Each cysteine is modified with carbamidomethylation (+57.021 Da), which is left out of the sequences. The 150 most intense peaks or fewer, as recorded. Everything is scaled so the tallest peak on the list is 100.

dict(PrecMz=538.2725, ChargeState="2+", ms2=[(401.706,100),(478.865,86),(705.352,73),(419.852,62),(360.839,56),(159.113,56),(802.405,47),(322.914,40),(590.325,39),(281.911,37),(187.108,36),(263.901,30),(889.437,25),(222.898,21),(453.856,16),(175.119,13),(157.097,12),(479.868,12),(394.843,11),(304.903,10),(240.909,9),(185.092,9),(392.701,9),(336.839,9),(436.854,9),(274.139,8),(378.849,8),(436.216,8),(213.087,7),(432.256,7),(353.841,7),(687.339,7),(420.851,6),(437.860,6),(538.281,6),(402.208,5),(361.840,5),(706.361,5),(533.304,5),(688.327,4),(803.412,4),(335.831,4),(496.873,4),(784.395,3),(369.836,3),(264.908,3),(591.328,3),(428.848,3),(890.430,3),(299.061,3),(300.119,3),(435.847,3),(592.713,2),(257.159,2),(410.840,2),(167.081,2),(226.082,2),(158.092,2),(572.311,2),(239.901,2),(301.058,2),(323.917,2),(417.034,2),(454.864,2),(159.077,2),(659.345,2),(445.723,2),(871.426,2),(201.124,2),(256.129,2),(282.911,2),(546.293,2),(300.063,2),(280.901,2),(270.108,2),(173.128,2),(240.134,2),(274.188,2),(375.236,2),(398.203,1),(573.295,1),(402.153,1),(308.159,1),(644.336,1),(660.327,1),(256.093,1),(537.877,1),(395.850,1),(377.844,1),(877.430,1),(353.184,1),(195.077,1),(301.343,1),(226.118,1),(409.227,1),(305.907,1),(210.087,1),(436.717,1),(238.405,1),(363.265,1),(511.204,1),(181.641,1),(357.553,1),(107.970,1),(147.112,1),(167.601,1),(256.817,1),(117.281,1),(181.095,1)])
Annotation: {"157.097": "internal-SP-CO", "158.092": "y1-NH3", "159.077": "internal-GT", "159.113": "a2", "167.081": "internal-SP-H2O", "173.128": "internal-TV-CO", "175.119": "y1", "185.092": "internal-SP", "187.108": "b2", "201.124": "internal-TV", "213.087": "internal-PN(+0.98)", "256.129": "b3-H2O", "257.159": "y2-NH3", "270.108": "internal-PN(+0.98)G", "274.139": "b3", "274.188": "y2", "300.119": "internal-SPN(+0.98)", "353.184": "y7^2+", "375.236": "y3", "392.701": "y8-H2O^2+", "401.706": "y8^2+", "402.208": "y8^2+ iso1", "432.256": "y4", "436.216": "y9-H2O^2+", "436.717": "y9-H2O^2+ iso1", "533.304": "y5", "572.311": "y6-H2O", "573.295": "y6-NH3", "590.325": "y6", "591.328": "y6 iso1", "687.339": "y7-H2O", "688.327": "y7-NH3", "705.352": "y7", "706.361": "y7 iso1", "784.395": "y8-H2O", "802.405": "y8", "803.412": "y8 iso1", "871.426": "y9-H2O", "889.437": "y9"}
Candidates:
1. SVSPN(+0.98)GTGTVR (99%)
Modifications: deamidation on N5 | Elemental formula: C43H74N14O18 | Calculated mass: 1074.5306 Da | Protein's organism: Mytilus galloprovincialis | Order taken from the database: S1-V2

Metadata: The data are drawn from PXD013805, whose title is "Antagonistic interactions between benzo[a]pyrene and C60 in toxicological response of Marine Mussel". Sample source (organism): Mytilus galloprovincialis. Digestion of the proteins employed trypsin. The instrument in this experiment was LTQ Orbitrap Velos.